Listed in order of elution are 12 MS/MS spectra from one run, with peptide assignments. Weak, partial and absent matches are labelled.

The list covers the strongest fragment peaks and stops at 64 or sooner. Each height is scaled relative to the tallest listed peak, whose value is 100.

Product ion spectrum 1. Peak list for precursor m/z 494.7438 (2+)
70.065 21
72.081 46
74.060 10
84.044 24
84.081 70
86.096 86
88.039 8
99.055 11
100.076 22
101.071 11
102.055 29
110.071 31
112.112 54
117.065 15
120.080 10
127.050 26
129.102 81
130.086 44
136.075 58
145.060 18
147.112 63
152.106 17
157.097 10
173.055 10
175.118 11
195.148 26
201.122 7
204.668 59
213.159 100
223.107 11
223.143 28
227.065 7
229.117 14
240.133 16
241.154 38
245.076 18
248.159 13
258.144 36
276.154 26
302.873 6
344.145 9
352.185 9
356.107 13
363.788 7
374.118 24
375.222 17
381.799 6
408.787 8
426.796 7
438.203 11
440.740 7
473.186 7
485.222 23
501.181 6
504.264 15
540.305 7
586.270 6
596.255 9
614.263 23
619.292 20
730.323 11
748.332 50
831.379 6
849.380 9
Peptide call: [+26.0157]-LTEDEVEK [0.85]; alternatively something unlisted [0.15]
PTMs: an acetaldehyde adduct on the N-terminus
Protein: Myosin light chain 3 (Myl3, P09542)
Identified fragments: immonium V 72.081; immonium T 74.060; immonium E-H2O 84.044; immonium K-NH3 84.081; immonium L/I 86.096; immonium D 88.039; immonium E 102.055; a1 112.112; y1-H2O 129.102; y1-NH3 130.086; y1 147.112; EV-CO internal 201.122; a2 213.159; b2-H2O 223.143; ED-H2O internal 227.065; EV internal 229.117; b2 241.154; ED internal 245.076; y2-H2O 258.144; y2 276.154; DEV internal 344.145; b3-H2O 352.185; EDE-H2O internal 356.107; EDE internal 374.118; y3 375.222; EDEV internal 473.186; b4 485.222; y4 504.264; a5 586.270; b5-H2O 596.255; b5 614.263; y5 619.292; y6-H2O 730.323; y6 748.332; y7 849.380

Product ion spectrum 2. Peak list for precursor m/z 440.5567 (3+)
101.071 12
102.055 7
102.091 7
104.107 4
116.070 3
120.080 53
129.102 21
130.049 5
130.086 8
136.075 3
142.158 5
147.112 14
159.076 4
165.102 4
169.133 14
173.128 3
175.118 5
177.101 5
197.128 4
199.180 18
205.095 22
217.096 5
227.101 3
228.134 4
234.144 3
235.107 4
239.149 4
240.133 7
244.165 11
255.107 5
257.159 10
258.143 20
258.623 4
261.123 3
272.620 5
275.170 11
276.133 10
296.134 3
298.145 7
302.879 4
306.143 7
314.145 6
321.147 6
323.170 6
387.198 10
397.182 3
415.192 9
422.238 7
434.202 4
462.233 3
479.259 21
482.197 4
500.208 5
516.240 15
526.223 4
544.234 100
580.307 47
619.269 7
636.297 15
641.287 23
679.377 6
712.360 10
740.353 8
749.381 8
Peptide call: [+42.0106]-DRTEPVTGFQK [0.85]; alternatively something unlisted [0.15]
PTMs: acetylation on the N-terminus
Elemental formula: C57H90N16O20
Protein: Lipoamide acyltransferase component of branched-chain alpha-keto acid dehydrogenase complex, mitochondrial (Dbt, P53395)
Identified fragments: immonium Q 101.071; immonium E 102.055; immonium F 120.080; y1-H2O 129.102; a1 130.049; y1-NH3 130.086; y1 147.112; TG internal 159.076; PV-CO internal 169.133; GF-CO internal 177.101; PV internal 197.128; GF internal 205.095; EP internal 227.101; y4 2+ 240.133; y2-H2O 257.159; y2-NH3 258.143; b4 2+ 272.620; y2 275.170; FQ internal 276.133; b2-H2O 296.134; TGF internal 306.143; b2 314.145; b5 2+ 321.147; a3 387.198; b3-H2O 397.182; b3 415.192; y3 422.238; TGFQ internal 434.202; y4-NH3 462.233; y4 479.259; a4 516.240; b4-H2O 526.223; b4 544.234; y5 580.307; b5 641.287; y6 679.377; a6 712.360; b6 740.353

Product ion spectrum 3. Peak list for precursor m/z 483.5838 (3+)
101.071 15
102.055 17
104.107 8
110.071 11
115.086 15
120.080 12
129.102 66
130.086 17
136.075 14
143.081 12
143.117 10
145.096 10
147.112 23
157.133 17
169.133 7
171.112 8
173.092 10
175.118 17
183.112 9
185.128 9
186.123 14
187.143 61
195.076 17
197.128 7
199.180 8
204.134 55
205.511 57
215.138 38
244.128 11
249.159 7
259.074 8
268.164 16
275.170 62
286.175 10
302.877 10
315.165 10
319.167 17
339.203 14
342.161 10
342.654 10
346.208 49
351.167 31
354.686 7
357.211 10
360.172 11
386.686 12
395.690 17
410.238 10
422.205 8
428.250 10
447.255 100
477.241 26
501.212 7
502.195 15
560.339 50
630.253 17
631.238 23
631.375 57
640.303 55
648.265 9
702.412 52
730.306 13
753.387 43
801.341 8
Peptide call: QM[+15.9949]KN[+0.9840]EVAALTAAGK [0.85]; alternatively something unlisted [0.15]
PTMs: oxidation on M2 and deamidation on N4
Elemental formula: C60H105N17O22S
Protein: ATP synthase F(1) complex subunit gamma, mitochondrial (Atp5f1c, Q91VR2)
Identified fragments: a1 101.071; immonium E 102.055; AA-CO internal 115.086; y1-H2O 129.102; y1-NH3 130.086; AA internal 143.081; VA-CO internal 143.117; TA-CO internal 145.096; y1 147.112; AL-CO internal 157.133; VA internal 171.112; TA internal 173.092; AL internal 185.128; y2-H2O 186.123; LT-CO internal 187.143; LT-H2O internal 197.128; y2 204.134; LT internal 215.138; KN[+0.9840] internal 244.128; b2-NH3 259.074; ALT-H2O internal 268.164; y3 275.170; ALT internal 286.175; y4 346.208; AALT internal 357.211; y5 447.255; b4-H2O 501.212; b4-NH3 502.195; y6 560.339; b5-H2O 630.253; b5-NH3 631.238; y7 631.375; b5 648.265; y8 702.412; b6-NH3 730.306; b7-NH3 801.341

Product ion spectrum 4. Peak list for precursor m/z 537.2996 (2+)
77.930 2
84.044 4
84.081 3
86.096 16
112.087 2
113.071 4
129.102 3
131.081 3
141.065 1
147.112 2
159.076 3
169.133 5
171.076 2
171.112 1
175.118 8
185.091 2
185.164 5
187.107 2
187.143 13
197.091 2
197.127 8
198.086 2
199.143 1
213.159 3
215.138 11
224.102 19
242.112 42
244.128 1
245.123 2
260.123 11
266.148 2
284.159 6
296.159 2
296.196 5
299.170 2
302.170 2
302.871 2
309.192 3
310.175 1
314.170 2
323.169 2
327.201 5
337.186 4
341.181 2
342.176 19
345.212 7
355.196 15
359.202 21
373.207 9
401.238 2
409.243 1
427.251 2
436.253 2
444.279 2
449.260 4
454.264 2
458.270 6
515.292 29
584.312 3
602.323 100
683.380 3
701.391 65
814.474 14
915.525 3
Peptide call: ASTLVSGVPSR [0.75]; alternatively something unlisted [0.25]
Identified fragments: immonium L/I 86.096; immonium R-NH3 112.087; a2 131.081; b2-H2O 141.065; b2 159.076; VP-CO internal 169.133; y1 175.118; PS internal 185.091; LV-CO internal 185.164; VS internal 187.107; TL-CO internal 187.143; VP internal 197.127; LV internal 213.159; TL internal 215.138; b3-H2O 242.112; VSG internal 244.128; y2-NH3 245.123; b3 260.123; VPS-H2O internal 266.148; VPS internal 284.159; STL internal 302.170; SGVP internal 341.181; y3-NH3 342.176; a4 345.212; b4-H2O 355.196; y3 359.202; b4 373.207; STLV internal 401.238; y9-H2O 2+ 449.260; b5-H2O 454.264; y4 458.270; y5 515.292; y6-H2O 584.312; y6 602.323; y7-H2O 683.380; y7 701.391; y8 814.474; y9 915.525

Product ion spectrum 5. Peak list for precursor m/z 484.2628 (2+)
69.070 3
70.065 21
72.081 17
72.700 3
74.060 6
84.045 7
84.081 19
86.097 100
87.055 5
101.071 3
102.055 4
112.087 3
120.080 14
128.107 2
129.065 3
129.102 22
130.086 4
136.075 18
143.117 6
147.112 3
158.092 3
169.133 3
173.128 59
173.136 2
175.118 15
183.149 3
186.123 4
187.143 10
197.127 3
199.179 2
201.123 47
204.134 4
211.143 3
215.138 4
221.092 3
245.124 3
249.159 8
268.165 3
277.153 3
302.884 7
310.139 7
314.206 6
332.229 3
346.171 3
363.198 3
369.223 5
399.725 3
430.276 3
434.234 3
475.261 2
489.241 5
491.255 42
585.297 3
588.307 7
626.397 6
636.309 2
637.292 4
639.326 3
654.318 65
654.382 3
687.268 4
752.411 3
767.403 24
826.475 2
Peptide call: TVLP[+15.9949]PDGPR [0.15]; alternatively TVLPP[+15.9949]DGPR [0.15]; alternatively TVLPPDGP[+15.9949]R [0.10]; alternatively something unlisted [0.60]
Identified fragments under the best match: immonium P 70.065; immonium V 72.081; a1 74.060; immonium L/I 86.097; immonium R-NH3 112.087; y1-NH3 158.092; a2 173.128; y1 175.118; b2 201.123; b3 314.206; precursor-H2O 2+ 475.261; y6-H2O 636.309; y6-NH3 637.292; b6 639.326; y6 654.318; y7 767.403

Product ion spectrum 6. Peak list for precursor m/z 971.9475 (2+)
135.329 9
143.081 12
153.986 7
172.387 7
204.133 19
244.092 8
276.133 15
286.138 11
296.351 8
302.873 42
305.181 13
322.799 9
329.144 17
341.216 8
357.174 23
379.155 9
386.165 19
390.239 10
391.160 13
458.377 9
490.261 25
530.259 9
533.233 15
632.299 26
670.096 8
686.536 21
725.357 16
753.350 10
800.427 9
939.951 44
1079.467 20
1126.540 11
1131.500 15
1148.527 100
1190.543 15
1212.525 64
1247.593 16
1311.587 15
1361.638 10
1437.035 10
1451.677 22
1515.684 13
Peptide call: AAVDAGFVPNDM[+15.9949]QVGQTGK, carrying a sodium ion in place of a proton (+21.982 Da) at an undetermined site [0.85]; alternatively something unlisted [0.15]
Protein: Electron transfer flavoprotein subunit alpha, mitochondrial (Etfa, Q99LC5)
Identified fragments: b2 143.081; y2 204.133; DAG internal 244.092; AGF internal 276.133; AVD internal 286.138; y3 305.181; b4 357.174; DAGF internal 391.160; y5 490.261; b7 632.299; y8-CH4SO 800.427; precursor-CH4SO 2+ 939.951; b11 1079.467; y11-CH4SO 1148.527; y11 1212.525; y12-CH4SO 1247.593; y12 1311.587; y14-CH4SO 1451.677; y14 1515.684

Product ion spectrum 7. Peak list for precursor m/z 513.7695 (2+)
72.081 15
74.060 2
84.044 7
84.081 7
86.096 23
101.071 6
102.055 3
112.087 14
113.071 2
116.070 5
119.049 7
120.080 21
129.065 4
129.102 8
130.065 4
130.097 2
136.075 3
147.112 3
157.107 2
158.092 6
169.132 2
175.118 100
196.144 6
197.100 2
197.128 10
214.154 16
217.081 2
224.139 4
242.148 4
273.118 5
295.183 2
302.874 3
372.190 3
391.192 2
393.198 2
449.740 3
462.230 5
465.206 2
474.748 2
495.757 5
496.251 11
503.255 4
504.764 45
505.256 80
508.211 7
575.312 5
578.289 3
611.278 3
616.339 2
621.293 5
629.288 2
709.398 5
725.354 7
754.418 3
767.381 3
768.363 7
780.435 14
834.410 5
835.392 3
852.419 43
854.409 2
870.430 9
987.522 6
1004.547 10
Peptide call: QIFLGGVDR, carrying a sodium ion in place of a proton (+21.982 Da) at an undetermined site [0.90]
Protein: ADP/ATP translocase 1 (Slc25a4, P48962)
Identified fragments: immonium V 72.081; immonium Q-NH3 84.044; immonium L/I 86.096; a1 101.071; immonium R-NH3 112.087; immonium F 120.080; y1-H2O 157.107; y1-NH3 158.092; y1 175.118; a2 214.154; b2-H2O 224.139; b2 242.148; b3-NH3 372.190; y7 2+ 393.198; y8 2+ 449.740; precursor-H2O 2+ 504.764; precursor-NH3 2+ 505.256; y5-NH3 508.211; b6 616.339; y6-NH3 621.293; y7-H2O 767.381; y7-NH3 768.363; b8-H2O 834.410; b8-NH3 835.392; b8 852.419

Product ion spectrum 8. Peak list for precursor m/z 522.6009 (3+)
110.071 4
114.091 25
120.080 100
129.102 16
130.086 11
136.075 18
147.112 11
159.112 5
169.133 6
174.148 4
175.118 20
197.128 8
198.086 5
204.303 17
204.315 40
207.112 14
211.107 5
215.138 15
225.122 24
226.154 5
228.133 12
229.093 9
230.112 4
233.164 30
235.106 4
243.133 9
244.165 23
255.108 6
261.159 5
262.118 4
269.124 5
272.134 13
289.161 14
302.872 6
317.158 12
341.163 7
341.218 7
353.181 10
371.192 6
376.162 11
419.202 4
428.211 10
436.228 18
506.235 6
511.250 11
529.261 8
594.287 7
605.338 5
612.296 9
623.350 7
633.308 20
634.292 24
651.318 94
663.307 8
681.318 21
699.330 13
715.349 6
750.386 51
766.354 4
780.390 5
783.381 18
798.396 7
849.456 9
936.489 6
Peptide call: [+42.0106]-VTQGTTSVVQSFNR [0.90]
PTMs: acetylation on the N-terminus
Elemental formula: C66H108N20O24
Identified fragments: a1 114.091; immonium F 120.080; y1 175.118; SF-CO internal 207.112; a2 215.138; b2-H2O 225.122; VQ internal 228.133; TQ internal 230.112; SF internal 235.106; b2 243.133; FN internal 262.118; y2-NH3 272.134; y2 289.161; y5-H2O 2+ 317.158; b3-H2O 353.181; b3 371.192; y3-NH3 419.202; b4 428.211; y3 436.228; y4-NH3 506.235; b5-H2O 511.250; b5 529.261; b6-H2O 612.296; y5-H2O 633.308; y5-NH3 634.292; y5 651.318; b7-H2O 699.330; y6 750.386; b8-H2O 798.396; y7 849.456; y8 936.489

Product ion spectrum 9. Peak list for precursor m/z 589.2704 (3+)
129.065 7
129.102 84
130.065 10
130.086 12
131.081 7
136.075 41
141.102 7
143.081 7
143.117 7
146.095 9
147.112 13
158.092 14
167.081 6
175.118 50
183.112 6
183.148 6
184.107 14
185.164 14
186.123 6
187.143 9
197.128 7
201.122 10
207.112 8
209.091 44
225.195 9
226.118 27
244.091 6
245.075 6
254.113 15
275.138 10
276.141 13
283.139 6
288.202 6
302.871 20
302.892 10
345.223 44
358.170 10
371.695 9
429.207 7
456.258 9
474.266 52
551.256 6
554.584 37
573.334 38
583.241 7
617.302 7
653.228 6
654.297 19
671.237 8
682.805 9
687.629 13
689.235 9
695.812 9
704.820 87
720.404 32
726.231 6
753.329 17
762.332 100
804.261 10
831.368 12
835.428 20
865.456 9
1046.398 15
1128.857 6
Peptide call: NKDTGTYEDFVEGLR, carrying a sodium ion in place of a proton (+21.982 Da) at an undetermined site [0.90]
Protein: Myosin light chain 3 (Myl3, P09542)
Identified fragments: immonium Y 136.075; y1-NH3 158.092; y1 175.118; b2-NH3 226.118; y2 288.202; y3 345.223; b3 358.170; y4-H2O 456.258; y4 474.266; y14 3+ 551.256; y5 573.334; y11 2+ 654.297; y12-H2O 2+ 695.812; y12 2+ 704.820; y6 720.404; y13-H2O 2+ 753.329; y13 2+ 762.332; y7 835.428; b9 1046.398

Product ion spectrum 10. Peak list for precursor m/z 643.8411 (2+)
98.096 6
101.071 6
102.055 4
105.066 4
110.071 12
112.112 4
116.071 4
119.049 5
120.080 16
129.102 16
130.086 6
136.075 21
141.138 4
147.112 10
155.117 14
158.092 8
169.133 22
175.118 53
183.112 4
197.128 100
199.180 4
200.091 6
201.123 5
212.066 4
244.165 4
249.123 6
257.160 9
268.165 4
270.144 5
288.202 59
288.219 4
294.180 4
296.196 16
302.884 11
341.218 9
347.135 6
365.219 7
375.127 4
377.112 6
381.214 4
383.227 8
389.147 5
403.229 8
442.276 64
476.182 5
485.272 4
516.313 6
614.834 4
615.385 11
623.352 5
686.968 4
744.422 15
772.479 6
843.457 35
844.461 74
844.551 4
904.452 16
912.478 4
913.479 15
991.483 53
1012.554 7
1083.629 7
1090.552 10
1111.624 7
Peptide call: [+26.0157]-LGVSC[+57.0215]EVIDLR [0.85]; alternatively something unlisted [0.15]
PTMs: an acetaldehyde adduct on the N-terminus and carbamidomethylation on C5
Protein: 2-oxoisovalerate dehydrogenase subunit beta, mitochondrial (Bckdhb, Q6P3A8)
Identified fragments: immonium E 102.055; a1 112.112; y1-NH3 158.092; a2 169.133; y1 175.118; b2 197.128; y2 288.202; b3 296.196; VSC[+57.0215] internal 347.135; b4-H2O 365.219; SC[+57.0215]E internal 377.112; b4 383.227; C[+57.0215]EV internal 389.147; y3 403.229; VSC[+57.0215]E internal 476.182; y4 516.313; y5 615.385; y6 744.422; y7 904.452; y8 991.483; y9 1090.552

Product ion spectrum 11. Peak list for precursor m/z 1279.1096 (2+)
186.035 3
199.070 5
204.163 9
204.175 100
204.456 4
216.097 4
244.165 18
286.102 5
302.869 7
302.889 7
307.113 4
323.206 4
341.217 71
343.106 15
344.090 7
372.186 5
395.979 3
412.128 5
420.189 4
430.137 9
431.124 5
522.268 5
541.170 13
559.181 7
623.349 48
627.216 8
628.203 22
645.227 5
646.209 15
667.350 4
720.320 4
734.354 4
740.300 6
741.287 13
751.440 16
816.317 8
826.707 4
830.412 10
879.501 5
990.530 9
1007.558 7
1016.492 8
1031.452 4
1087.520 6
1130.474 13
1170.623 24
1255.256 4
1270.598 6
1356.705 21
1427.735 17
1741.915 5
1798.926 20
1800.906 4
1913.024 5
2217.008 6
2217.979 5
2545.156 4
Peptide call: SVSTSGYSYMHWYQQKPGQPPK with an M+1 precursor [0.90]
PTMs: none
Elemental formula: C116H166N30O34S
Identified fragments: y2 244.165; y3-H2O 323.206; y3 341.217; YQQ internal 420.189; y6 623.349; y7 751.440; y8 879.501; y9-NH3 990.530; y9 1007.558; y10 1170.623; y11 1356.705

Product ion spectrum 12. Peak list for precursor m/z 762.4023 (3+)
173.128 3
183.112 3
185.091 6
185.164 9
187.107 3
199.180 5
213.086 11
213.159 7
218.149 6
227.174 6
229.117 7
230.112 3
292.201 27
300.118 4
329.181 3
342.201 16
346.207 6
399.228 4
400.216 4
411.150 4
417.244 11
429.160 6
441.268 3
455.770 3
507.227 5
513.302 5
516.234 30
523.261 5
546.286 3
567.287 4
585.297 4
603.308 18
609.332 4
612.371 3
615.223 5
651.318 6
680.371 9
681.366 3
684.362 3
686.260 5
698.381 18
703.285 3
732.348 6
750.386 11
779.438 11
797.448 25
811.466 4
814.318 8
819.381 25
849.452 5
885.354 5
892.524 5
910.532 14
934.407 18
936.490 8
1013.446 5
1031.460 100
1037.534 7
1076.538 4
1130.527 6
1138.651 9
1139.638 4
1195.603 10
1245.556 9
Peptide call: LVGQGATAVLLDVPDSEGESQAK with an M+1 precursor [0.90]
PTMs: none
Elemental formula: C97H162N26O37
Protein: 3-hydroxyacyl-CoA dehydrogenase type-2 (Hsd17b10, O08756)
Identified fragments: a2 185.164; b2 213.159; y2 218.149; GAT internal 230.112; PDS internal 300.118; y3-NH3 329.181; LLD internal 342.201; y3 346.207; PDSE internal 429.160; VLLD internal 441.268; b7-H2O 609.332; PDSEGE internal 615.223; b8-H2O 680.371; b8 698.381; b9-H2O 779.438; b9 797.448; b10-H2O 892.524; b10 910.532; b12 1138.651

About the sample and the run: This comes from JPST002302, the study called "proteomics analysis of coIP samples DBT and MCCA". Sample organism: Mus musculus. Experimental condition: genotype: wild type; treatment: anti-DBT antibody pull-down. Peptides were generated by digestion with trypsin. These are HCD spectra acquired on Q Exactive.